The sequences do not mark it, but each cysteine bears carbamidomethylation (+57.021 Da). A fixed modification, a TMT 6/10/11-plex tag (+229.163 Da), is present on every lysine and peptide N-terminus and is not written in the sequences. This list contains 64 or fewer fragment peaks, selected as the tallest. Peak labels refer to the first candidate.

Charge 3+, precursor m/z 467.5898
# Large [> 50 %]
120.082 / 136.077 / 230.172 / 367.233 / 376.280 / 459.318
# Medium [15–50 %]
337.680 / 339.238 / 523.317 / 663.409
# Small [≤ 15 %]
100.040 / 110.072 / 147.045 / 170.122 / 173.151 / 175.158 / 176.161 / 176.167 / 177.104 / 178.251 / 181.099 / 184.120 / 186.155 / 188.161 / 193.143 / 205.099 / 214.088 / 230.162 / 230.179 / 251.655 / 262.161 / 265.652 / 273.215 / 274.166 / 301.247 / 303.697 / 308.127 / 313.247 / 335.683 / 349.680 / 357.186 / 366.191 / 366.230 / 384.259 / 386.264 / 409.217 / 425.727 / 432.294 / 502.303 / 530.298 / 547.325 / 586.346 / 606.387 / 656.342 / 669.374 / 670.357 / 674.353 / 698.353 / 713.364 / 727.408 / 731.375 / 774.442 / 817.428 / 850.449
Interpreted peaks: no assignments
First choice: unassigned
Observed mass: 1399.748 Da

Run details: Sample origin: Desulfitobacterium hafniense DCB-2. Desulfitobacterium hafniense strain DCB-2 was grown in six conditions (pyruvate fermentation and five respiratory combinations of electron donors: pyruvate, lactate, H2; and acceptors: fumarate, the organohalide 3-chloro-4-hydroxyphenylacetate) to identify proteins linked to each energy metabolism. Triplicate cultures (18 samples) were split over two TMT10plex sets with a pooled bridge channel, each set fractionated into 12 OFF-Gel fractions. The sample: strain: DCB-2; material: cells; extract: OFF-Gel peptide fraction; fraction: 11. The protease here was trypsin. Fragment spectra were generated by HCD and measured on Orbitrap Fusion Lumos.